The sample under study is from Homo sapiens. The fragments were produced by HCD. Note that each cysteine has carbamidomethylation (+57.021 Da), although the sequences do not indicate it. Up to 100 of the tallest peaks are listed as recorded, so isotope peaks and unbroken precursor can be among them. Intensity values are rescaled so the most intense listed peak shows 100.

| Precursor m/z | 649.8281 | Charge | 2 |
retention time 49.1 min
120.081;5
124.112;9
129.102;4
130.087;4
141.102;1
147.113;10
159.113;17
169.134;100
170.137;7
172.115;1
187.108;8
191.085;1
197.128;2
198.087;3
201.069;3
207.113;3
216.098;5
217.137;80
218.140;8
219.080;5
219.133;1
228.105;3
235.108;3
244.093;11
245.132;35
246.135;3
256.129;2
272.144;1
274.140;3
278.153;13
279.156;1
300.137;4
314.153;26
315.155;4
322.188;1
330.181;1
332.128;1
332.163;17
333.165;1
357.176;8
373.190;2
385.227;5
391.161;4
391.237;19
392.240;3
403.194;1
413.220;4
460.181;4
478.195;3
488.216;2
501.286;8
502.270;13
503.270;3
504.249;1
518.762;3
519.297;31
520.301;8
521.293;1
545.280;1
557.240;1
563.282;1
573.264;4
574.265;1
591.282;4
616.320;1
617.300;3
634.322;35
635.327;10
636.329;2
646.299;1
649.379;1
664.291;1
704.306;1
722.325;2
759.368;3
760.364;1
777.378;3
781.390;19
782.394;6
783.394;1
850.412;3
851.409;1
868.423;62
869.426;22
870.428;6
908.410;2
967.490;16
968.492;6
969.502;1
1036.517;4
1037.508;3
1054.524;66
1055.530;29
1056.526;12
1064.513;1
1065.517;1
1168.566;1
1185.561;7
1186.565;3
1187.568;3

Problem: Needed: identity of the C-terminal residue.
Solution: That is lysine (K).

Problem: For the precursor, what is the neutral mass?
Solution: Mass (neutral) 1297.642 Da, computed as (m/z − 1.00728) × 2.

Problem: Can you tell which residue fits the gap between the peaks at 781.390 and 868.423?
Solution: Delta = 87.033; match: serine (S) (residue mass 87.032).

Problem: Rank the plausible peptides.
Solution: LMSVSFN(+0.98)QLMK
Reliability: secure, 99%

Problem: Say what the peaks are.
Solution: y1 147.113; y2 278.153; y3 391.237; y4 519.297; y5 634.322; y6 781.390; y7 868.423; y8 967.490; y9 1054.524; y10 1185.561; b2 245.132; b3 332.163; b8 908.410; y1-H2O 129.102; y1-NH3 130.087; y4-H2O 501.286; y4-NH3 502.270; y5-NH3 617.300; y7-H2O 850.412; y9-H2O 1036.517; y9-H2O^2 518.762; b3-H2O 314.153; b4-H2O 413.220; a2 217.137; SV-CO internal 159.113; SV internal 187.108; MS-CO internal 191.085; MS-H2O internal 201.069; SF-CO internal 207.113; N(+0.98)Q-CO internal 216.098; MS internal 219.080; SF internal 235.108; N(+0.98)Q internal 244.093; SVS-H2O internal 256.129; SVS internal 274.140; N(+0.98)QL internal 357.176; QLM internal 373.190; FN(+0.98)Q internal 391.161; SFN(+0.98)Q internal 478.195; N(+0.98)QLM internal 488.216; FN(+0.98)QL internal 504.249; imm. F 120.081; a2+i 218.140; b2+i 246.135; y2+i 279.156; b3-H2O+i 315.155; b3+i 333.165; y3+i 392.240; y4-NH3+i 503.270; y4+i 520.301; y5+i 635.327; y5+2i 636.329; y6+i 782.394; y6+2i 783.394; y7-H2O+i 851.409; y7+i 869.426; y7+2i 870.428; y8+i 968.492; y8+2i 969.502; y9+i 1055.530; y9+2i 1056.526; y10+i 1186.565; y10+2i 1187.568

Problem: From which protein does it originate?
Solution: Glucokinase regulatory protein (GCKR, Q14397), residues 116 to 126.

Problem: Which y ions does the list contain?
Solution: y1, y2, y3, y4, y5, y6, y7, y8, y9 and y10.